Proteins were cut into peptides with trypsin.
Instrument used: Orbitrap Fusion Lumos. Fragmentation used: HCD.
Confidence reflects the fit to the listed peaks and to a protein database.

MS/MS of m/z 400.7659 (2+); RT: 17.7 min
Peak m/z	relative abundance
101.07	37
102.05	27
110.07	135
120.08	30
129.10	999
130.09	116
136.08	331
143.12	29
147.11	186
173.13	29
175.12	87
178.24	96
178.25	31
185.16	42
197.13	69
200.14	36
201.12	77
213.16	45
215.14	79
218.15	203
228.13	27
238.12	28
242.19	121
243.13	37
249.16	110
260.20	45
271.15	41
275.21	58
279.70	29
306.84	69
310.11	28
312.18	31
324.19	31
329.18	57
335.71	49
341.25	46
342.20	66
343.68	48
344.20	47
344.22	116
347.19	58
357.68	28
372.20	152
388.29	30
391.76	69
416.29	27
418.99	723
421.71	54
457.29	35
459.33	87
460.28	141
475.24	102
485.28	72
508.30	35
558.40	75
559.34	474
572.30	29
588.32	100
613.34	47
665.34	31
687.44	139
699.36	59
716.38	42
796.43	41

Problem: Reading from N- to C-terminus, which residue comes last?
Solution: Lysine (K).

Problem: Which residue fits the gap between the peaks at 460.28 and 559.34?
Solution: The gap is 99.06, which matches valine (V), residue mass 99.07.

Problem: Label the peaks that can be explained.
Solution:
m/z 147.11: y1 +K
m/z 218.15: y2 +A
m/z 347.19: y3 +E
m/z 460.28: y4 +L
m/z 559.34: y5 +V
m/z 687.44: y6 +K
m/z 344.22: y6++
m/z 242.19: b2 +LK
m/z 341.25: b3 +V
m/z 129.10: y1-H2O
m/z 130.09: y1-NH3
m/z 200.14: y2-H2O
m/z 201.12: y2-NH3
m/z 329.18: y3-H2O
m/z 335.71: y6-NH3++
m/z 391.76: precursor-H2O++
m/z 324.19: internal VLE-H2O
m/z 342.20: internal VLE
m/z 102.05: immonium E

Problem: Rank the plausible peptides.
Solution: LKVLEAK (confidence 0.90)